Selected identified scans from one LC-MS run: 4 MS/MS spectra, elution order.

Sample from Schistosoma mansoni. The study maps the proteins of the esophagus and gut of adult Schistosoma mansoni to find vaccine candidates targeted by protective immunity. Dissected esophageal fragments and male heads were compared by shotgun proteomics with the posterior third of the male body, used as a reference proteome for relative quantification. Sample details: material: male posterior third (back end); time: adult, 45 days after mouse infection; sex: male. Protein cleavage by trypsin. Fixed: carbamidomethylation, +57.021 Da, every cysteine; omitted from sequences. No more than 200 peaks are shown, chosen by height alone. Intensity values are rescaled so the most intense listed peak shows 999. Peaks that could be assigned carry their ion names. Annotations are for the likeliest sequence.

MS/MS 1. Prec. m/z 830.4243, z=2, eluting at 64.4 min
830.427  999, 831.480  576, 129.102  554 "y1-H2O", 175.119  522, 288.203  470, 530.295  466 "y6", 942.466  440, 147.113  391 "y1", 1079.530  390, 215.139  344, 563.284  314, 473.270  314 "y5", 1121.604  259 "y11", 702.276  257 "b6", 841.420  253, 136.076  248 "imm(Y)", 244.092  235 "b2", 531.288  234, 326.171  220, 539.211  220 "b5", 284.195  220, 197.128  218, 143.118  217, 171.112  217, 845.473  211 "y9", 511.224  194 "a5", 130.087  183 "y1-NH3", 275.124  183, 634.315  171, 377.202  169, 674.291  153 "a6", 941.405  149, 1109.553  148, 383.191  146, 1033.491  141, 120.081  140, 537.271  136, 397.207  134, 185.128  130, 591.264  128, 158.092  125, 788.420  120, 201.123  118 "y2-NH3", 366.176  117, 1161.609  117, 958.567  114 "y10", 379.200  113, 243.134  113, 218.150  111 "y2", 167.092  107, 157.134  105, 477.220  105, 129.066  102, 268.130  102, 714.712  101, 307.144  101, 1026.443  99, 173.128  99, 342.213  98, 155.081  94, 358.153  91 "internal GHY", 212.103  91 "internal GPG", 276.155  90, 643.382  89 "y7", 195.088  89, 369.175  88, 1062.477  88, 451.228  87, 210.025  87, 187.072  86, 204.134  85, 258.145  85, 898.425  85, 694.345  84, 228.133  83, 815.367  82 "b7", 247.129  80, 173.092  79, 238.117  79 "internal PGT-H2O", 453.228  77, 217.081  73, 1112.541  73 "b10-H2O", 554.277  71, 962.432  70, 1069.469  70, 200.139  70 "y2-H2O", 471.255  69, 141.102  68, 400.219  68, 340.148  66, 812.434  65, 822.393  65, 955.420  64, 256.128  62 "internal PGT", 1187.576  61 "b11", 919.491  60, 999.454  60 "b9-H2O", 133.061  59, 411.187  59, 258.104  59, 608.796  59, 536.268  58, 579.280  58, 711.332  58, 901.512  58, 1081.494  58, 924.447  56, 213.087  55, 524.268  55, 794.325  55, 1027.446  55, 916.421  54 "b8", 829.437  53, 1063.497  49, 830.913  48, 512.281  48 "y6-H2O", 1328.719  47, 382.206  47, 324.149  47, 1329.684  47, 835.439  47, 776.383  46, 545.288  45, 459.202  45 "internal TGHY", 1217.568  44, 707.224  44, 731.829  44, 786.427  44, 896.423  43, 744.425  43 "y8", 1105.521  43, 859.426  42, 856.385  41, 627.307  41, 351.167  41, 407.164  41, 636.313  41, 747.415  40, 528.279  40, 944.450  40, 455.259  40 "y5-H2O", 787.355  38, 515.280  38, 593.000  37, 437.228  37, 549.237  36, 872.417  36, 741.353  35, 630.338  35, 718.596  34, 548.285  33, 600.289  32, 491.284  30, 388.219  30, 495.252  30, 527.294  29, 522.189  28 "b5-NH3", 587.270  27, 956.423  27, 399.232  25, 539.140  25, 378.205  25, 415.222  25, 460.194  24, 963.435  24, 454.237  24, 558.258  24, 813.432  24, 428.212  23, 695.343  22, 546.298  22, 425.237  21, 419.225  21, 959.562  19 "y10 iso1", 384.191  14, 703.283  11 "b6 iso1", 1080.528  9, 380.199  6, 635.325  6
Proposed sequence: DQTGHYLTTIGPGTAK
Assignment confidence: firm
Matched intensity: 26% | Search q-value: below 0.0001 | Protein match: Fascin, putative (C4QKQ7) | Order taken from the database: D1-Q2, T3-H5, P12-T14

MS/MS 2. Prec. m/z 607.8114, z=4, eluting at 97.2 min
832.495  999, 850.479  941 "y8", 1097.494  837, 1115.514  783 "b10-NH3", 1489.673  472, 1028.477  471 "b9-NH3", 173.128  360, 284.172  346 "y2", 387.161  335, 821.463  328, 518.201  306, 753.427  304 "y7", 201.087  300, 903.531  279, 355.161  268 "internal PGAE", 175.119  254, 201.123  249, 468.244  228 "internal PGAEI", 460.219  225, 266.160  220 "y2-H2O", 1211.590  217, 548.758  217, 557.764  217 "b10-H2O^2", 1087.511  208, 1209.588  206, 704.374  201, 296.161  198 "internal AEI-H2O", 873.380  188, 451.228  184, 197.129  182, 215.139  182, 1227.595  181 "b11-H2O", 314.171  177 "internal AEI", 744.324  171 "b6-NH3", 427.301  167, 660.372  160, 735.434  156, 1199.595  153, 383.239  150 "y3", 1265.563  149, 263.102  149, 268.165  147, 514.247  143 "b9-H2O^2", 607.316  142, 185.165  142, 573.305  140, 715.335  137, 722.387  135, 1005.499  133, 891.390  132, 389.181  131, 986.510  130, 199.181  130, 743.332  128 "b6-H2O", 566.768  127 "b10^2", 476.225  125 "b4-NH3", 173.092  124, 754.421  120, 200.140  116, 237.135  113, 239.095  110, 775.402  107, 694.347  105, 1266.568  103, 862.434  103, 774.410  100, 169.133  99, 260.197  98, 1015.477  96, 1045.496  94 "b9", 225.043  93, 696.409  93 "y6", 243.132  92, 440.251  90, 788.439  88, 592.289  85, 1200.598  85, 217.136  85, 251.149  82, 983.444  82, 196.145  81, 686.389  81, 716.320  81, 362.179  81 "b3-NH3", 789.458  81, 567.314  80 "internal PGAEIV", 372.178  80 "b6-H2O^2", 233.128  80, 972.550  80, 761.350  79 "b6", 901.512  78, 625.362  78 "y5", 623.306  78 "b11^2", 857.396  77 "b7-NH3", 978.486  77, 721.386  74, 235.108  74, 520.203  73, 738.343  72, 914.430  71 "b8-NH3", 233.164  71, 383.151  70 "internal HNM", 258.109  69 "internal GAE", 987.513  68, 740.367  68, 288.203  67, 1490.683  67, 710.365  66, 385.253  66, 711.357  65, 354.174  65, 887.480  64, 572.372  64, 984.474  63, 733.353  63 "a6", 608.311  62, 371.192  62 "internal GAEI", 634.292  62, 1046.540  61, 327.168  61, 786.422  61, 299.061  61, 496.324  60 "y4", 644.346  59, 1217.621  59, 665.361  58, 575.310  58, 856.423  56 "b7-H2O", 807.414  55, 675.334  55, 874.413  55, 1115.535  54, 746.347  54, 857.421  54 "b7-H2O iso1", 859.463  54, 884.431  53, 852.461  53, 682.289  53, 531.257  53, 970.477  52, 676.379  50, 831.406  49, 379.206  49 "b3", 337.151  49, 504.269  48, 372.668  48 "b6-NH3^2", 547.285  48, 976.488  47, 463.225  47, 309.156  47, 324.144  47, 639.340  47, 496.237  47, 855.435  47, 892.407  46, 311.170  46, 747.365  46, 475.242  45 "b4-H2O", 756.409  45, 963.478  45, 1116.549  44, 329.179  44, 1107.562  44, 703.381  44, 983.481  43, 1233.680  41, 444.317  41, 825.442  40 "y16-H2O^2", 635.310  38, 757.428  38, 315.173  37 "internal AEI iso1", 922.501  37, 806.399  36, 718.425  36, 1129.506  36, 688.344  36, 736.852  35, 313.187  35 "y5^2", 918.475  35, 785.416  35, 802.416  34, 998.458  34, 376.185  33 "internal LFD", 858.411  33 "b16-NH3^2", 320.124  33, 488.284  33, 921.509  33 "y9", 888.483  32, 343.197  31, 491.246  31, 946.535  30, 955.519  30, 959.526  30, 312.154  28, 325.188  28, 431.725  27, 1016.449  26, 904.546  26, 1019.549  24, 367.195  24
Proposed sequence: QIHNMHIGNSLFDAPGAEIVHK
Assignment confidence: good
Matched intensity: 29% | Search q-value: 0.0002 | Order taken from the database: Q1-H3, N4-H6, I7-N9, F12-D13, H21-K22

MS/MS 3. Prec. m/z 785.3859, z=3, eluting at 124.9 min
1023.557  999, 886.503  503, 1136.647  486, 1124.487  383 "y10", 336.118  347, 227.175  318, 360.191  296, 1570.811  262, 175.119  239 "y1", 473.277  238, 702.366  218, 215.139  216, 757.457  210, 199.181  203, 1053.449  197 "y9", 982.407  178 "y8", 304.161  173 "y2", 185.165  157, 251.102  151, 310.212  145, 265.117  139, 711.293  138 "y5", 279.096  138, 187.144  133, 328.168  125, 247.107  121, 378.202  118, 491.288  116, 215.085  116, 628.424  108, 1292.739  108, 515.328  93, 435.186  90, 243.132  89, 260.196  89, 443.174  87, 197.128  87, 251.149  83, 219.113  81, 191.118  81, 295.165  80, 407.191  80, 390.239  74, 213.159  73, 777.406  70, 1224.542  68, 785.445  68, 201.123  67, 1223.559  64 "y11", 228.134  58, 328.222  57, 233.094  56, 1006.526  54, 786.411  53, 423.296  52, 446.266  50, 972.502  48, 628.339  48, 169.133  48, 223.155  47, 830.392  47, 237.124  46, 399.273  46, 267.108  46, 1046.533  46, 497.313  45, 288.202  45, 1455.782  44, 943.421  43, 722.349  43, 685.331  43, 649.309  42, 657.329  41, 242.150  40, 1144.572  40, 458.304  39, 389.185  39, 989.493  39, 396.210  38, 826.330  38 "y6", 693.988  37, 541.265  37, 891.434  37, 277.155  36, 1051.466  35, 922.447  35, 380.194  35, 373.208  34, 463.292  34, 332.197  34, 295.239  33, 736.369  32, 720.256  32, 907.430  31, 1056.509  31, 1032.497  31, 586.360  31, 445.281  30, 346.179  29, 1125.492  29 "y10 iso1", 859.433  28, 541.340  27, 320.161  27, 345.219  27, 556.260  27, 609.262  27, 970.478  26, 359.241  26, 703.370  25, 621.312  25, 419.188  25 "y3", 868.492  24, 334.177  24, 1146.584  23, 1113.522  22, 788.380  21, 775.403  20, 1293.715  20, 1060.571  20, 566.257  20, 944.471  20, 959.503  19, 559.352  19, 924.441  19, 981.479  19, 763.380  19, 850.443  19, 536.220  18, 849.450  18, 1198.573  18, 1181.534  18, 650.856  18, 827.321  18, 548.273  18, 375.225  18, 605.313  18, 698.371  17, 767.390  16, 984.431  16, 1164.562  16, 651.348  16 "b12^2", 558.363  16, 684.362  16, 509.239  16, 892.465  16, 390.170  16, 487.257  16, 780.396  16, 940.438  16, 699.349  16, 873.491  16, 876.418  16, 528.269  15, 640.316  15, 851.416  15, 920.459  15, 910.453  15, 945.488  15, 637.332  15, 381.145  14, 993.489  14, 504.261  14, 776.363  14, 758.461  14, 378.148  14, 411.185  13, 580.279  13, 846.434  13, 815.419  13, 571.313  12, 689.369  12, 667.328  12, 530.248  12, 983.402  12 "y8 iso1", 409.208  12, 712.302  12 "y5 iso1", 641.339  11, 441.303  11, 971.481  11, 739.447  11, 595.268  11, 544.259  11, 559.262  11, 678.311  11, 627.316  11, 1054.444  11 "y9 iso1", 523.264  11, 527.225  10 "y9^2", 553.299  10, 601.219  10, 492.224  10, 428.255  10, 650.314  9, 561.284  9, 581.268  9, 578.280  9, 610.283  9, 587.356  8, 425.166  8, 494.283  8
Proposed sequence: GRAESIRM(+15.99)TLVAAGVDYEDER
Assignment confidence: good
Matched intensity: 12% | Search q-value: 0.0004 | Order taken from the database: G1-L10, G14-V15, Y17-E18
Probably co-isolated: DYGVLHEELGVALR (2+, m/z 785.91): b2 279.096, y2 288.202, b3 336.118, y3 359.241, b4 435.186, y5 515.328, b5 548.273, b6 685.331, y7 757.457, y8 886.503, b8 943.421, y9 1023.557, b10 1113.522, y10 1136.647, y12 1292.739

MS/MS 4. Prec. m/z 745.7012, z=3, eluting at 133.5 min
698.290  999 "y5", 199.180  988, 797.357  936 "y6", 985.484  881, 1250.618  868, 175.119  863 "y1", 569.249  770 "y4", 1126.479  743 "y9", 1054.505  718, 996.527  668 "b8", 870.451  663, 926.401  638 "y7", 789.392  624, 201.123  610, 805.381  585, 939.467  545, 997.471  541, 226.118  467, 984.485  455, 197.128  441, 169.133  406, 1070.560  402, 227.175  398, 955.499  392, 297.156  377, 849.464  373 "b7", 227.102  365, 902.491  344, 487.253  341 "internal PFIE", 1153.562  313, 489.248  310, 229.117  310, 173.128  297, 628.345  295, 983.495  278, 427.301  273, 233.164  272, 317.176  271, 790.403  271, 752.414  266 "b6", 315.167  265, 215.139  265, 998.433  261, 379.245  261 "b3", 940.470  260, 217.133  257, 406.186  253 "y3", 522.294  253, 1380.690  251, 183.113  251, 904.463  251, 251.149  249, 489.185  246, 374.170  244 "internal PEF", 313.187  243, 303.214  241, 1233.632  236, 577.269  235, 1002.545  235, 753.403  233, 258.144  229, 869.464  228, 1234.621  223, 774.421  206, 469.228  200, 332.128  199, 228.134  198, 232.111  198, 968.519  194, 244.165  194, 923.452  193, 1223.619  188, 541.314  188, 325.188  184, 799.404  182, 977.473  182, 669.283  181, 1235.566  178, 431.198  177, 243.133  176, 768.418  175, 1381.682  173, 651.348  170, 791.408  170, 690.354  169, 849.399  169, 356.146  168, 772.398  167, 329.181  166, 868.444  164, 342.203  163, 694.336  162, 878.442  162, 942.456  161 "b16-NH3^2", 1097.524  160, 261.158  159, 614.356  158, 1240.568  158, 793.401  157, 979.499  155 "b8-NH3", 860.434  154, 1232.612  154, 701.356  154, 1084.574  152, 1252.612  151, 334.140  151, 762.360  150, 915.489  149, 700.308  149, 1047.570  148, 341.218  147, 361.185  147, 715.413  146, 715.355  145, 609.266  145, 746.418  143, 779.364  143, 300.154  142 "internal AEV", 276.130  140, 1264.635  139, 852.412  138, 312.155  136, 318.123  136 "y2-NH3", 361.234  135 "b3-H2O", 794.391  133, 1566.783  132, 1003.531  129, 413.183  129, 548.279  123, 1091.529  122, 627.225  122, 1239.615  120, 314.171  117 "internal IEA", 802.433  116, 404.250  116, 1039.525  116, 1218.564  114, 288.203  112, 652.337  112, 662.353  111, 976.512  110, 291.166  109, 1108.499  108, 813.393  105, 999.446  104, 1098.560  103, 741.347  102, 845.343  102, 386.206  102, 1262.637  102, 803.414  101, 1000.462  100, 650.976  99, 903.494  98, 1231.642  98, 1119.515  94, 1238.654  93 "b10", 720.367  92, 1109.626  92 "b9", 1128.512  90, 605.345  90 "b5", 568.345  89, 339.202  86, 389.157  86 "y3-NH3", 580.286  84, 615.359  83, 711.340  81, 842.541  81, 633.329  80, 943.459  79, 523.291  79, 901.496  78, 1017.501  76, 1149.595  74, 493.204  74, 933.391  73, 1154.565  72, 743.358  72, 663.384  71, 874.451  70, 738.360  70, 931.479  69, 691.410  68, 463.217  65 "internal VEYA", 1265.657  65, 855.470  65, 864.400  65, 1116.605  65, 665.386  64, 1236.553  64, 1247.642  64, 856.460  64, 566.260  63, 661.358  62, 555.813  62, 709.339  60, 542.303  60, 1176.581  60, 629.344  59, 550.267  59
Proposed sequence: KLHPEFPFIEAEVEYACR
Assignment confidence: firm
Matched intensity: 20% | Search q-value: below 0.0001 | Order taken from the database: K1-H3, P4-E5, A16-C17